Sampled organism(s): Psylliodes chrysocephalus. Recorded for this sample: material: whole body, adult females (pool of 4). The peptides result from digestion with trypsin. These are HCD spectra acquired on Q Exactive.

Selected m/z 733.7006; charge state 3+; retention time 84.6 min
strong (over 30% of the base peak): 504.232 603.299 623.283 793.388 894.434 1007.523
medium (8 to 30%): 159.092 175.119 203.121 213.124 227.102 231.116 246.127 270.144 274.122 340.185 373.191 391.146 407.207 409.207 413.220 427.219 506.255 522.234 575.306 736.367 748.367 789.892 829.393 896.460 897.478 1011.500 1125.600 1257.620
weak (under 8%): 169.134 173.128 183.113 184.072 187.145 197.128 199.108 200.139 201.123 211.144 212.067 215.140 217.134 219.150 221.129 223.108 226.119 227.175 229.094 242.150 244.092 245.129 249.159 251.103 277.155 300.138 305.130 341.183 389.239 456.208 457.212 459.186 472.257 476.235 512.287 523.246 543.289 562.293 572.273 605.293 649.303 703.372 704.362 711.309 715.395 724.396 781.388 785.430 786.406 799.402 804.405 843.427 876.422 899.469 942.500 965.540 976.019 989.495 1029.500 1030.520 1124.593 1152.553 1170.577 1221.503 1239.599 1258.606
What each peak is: 175.119 [y1 +R], 407.207 [y3 +TM], 522.234 [y4 +D], 623.283 [y5 +T], 736.367 [y6 +L], 793.388 [y7 +G], 894.434 [y8 +T], 1007.523 [y9 +L], 1170.577 [y10 +Y], 1257.620 [y11 +S], 231.116 [b2 +MV], 391.146 [b3 +C[Carbamidomethyl]], 504.232 [b4 +L], 603.299 [b5 +V], 829.393 [b7 +PE], 1029.500 [b9 +IS], 876.422 [y8-H2O], 1239.599 [y11-H2O], 789.892 [y14-H2O^2], 896.460 [y16-NH3^2], 1011.500 [b9-H2O], 203.121 [a2], 476.235 [a4], 575.306 [a5], 169.134 [int(VP-CO)], 173.128 [int(IS-CO)], 183.113 [int(IS-H2O)], 187.145 [int(LT-CO)], 197.128 [int(VP)], 199.108 [int(PE-CO)], 201.123 [int(IS)], 215.140 [int(LT)], 223.108 [int(SY-CO)], 227.102 [int(PE)], 246.127 [int(C[Carbamidomethyl]L-CO)], 249.159 [int(YL-CO)], 251.103 [int(SY)], 274.122 [int(C[Carbamidomethyl]L)], 277.155 [int(YL)], 340.185 [int(PEI)], 373.191 [int(VC[Carbamidomethyl]L)], 427.219 [int(PEIS)], 472.257 [int(VC[Carbamidomethyl]LV)]
Leading candidate: MVC[Carbamidomethyl]LVPEISYLTGLTDTMR
Match confidence: confident, 99%
Mods: carbamidomethylation on C3
Chemical formula: C95H159N23O30S3
Precursor error: +0.7 ppm
Share of listed intensity explained: 71%
Backbone bonds with an ion: 15 of 18
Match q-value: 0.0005
Species: Psylliodes chrysocephalus
Measured neutral mass: 2198.080 Da
Order not fixed by the main ion series: M1-V2, P6-E7, T17-M18